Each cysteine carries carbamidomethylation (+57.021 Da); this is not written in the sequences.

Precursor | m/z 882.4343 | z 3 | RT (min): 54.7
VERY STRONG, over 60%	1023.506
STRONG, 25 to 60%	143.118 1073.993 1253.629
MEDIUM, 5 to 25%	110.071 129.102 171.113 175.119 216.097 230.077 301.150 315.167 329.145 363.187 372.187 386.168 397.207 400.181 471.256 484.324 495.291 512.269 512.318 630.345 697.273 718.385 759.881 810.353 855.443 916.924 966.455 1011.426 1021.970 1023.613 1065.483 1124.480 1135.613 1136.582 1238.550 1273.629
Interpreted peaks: y(1) +R = 175.119, y(6) = 718.385, y(7) +H = 855.443, y(9)++ +PA = 512.269, y(13)++ = 759.881, b(2) +GL = 171.113, b(5) +N(+0.98)GG = 400.181, a(2) = 143.118, a(5) = 372.187, internal-N(+0.98)GG = 230.077, internal-GGVS = 301.150, internal-VSQ = 315.167, internal-N(+0.98)GGV = 329.145, H immonium = 110.071
Proposed sequence: GLN(+0.98)GGVSQVANEMNHLPAHSQSLQR 85%
Mods: deamidation on N3; Theoretical neutral mass: 2644.2776 Da; Precursor error: +1.3 ppm; Explained intensity: 31%; Cleavages seen: 7 of 24; From protein: Nuclear body protein SP140-like protein (SP140L, Q9H930); Protein positions: 12-36; Taxon: Homo sapiens; Neutral mass: 2644.281 Da; Order taken from the database: G1-L2, N3-G5, V6-E12, M13-L16, P17-A18, S20-Q24

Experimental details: The sample originates from Homo sapiens. Recorded for this sample: clinical group: histologically normal; time: adult; material: CD8+ T cells; extract: basic reversed-phase peptide fractionation; method: basic reversed-phase fractionation, LTQ Orbitrap Elite; fraction: 13. The enzyme used for digestion was trypsin. Dissociation method: HCD.